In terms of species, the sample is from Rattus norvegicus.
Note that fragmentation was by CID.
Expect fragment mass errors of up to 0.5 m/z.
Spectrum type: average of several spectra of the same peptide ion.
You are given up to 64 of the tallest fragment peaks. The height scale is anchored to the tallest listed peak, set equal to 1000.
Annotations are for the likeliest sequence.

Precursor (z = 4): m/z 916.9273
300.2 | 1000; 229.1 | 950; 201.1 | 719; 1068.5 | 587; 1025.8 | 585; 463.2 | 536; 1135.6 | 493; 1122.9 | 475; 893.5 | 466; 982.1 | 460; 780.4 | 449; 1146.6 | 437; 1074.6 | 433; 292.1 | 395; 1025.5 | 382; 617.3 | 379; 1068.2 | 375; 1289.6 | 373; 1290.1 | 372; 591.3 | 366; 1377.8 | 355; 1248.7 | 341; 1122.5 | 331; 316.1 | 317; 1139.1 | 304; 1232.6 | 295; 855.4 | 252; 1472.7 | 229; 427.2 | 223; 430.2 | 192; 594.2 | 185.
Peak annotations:
y_5+	617.3
y_6+ +Y	780.4
y_7+ +I	893.5
y_9+ +EL	1135.6
y_10+ +L	1248.7
y_11+ +E	1377.8
y_17++	1074.6
y_18++ +E	1139.1
y_20++ +DW	1289.6
y_23+++ +TTY	982.1
y_24+++ +M	1025.8
y_25+++ +Q	1068.5
y_26+++ +Y	1122.9
y_27+++ +A	1146.6
b_2+ +DL	229.1
b_3+ +A	300.2
b_4+ +Y	463.2
b_5+ +Q	591.3
a_2+	201.1
Top hit: DLAYQMTTYDWELFNC(+57.02)VHELELIYHTFGR (99%)
Molecular formula: C168H238N40O49S2
Theoretical neutral mass: 3663.6803 Da